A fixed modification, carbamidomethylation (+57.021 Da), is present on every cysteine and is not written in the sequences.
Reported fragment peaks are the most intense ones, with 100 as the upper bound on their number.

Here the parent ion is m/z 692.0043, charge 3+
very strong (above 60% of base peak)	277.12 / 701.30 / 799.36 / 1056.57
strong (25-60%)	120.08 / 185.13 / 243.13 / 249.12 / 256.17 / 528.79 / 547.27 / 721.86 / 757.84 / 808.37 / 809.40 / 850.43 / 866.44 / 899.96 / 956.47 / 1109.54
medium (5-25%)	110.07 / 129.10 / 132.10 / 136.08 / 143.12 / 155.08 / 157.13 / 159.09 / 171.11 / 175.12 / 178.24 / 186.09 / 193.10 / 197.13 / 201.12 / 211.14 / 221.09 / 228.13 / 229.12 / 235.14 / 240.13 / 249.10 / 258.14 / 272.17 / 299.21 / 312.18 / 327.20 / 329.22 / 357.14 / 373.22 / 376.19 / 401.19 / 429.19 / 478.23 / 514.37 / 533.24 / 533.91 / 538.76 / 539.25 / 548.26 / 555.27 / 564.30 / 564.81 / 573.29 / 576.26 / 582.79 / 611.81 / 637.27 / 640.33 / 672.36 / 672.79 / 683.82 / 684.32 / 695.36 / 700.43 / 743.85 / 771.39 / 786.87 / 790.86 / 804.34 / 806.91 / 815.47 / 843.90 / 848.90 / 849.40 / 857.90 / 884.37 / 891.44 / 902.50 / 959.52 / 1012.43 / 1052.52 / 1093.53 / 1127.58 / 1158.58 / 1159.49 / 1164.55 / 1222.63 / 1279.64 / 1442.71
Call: SCRDEHVQFGGAGITVVEL (prob. 99%)
Molecular formula: C88H140N26O30S
Error: -1.9 ppm
Share of listed intensity explained: 24%
Bond coverage: 10 of 18
Source protein: Endonuclease MutS2 (mutS2, A0A2D3LN90)
Precursor neutral mass: 2072.991 Da
Explained peaks: Imm-H 110.07, Imm-F 120.08, y1 132.10, y2-H2O 243.13, b11^2+ 637.27, b12^2+ 672.79, b13^2+ 701.30, b14^2+ 757.84, b15-H2O^2+ 799.36, b15^2+ 808.37, b16-H2O^2+ 848.90, b16-H2O^2+ M+1 849.40, b16^2+ 857.90, b7 884.37, b8 1012.43, b9 1159.49
Probable second peptide in the scan: ALAAPGSDADLILR (2+, m/z 691.88): y1 175.12, b2 185.13, b3 256.17, b4 327.20, y4 514.37, y6 700.43, y7 815.47, y8 902.50, y9 959.52, y10 1056.57

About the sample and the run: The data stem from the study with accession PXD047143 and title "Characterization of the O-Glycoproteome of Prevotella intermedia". The origin of the sample is Prevotella intermedia ATCC 25611 = DSM 20706. The sample: strain: ATCC 25611. Proteolysis was carried out with trypsin. Spectra from Orbitrap Fusion Lumos.